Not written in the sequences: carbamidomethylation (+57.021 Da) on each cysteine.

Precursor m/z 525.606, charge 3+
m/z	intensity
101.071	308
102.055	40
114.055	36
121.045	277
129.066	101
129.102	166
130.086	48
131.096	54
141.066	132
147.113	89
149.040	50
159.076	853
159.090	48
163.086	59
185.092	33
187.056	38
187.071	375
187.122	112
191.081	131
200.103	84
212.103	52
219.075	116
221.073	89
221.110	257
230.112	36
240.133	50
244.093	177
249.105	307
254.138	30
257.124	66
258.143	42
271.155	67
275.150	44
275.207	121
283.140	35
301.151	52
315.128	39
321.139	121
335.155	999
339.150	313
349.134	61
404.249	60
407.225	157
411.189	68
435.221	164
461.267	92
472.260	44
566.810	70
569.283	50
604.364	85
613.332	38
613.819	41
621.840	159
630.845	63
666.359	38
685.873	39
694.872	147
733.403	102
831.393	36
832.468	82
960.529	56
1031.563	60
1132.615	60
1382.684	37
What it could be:
  DAGAQTAQVETVEKK	firm
Mods: none
Chemical formula: C65H111N19O26
Calculated mass: 1573.7948 Da
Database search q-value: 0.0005
Protein's organism: Physcomitrium patens
Measured neutral mass: 1573.796 Da
Cleavage: one end was not made by the enzyme
Stretches of unproven order: D1-A2, T11-V12
Peak annotations:
101.071	308	immonium Q
102.055	40	immonium E
114.055	36	?
121.045	277	?
129.066	101	?
129.102	166	y(1)-H2O+
130.086	48	y(1)-NH3+
131.096	54	?
141.066	132	?
147.113	89	y(1)+
149.040	50	?
159.076	853	a(2)+
159.090	48	?
163.086	59	?
185.092	33	?
187.056	38	?
187.071	375	b(2)+
187.122	112	?
191.081	131	?
200.103	84	int. AGA
212.103	52	?
219.075	116	?
221.073	89	?
221.110	257	?
230.112	36	?
240.133	50	?
244.093	177	b(3)+
249.105	307	?
254.138	30	?
257.124	66	int. GAQ
258.143	42	?
271.155	67	?
275.150	44	?
275.207	121	y(2)+
283.140	35	int. AQT-H2O
301.151	52	int. AQT
315.128	39	b(4)+
321.139	121	?
335.155	999	?
339.150	313	?
349.134	61	?
404.249	60	y(3)+
407.225	157	?
411.189	68	?
435.221	164	?
461.267	92	?
472.260	44	y(8)-NH3++
566.810	70	y(10)++
569.283	50	?
604.364	85	y(5)+
613.332	38	?
613.819	41	?
621.840	159	y(11)-H2O++
630.845	63	y(11)++
666.359	38	y(12)++
685.873	39	y(13)-H2O++
694.872	147	y(13)++
733.403	102	y(6)+
831.393	36	?
832.468	82	y(7)+
960.529	56	y(8)+
1031.563	60	y(9)+
1132.615	60	y(10)+
1382.684	37	?

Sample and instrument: The sample material stems from Physcomitrium patens. 15N metabolic labelling of protonema, mill homogenisation, SDS extraction, FASP tryptic digestion; nanoLC C18 50 cm gradient on Q Exactive Plus, positive mode, top-12 HCD data-dependent acquisition. Digestion: trypsin. How were the ions fragmented? By HCD.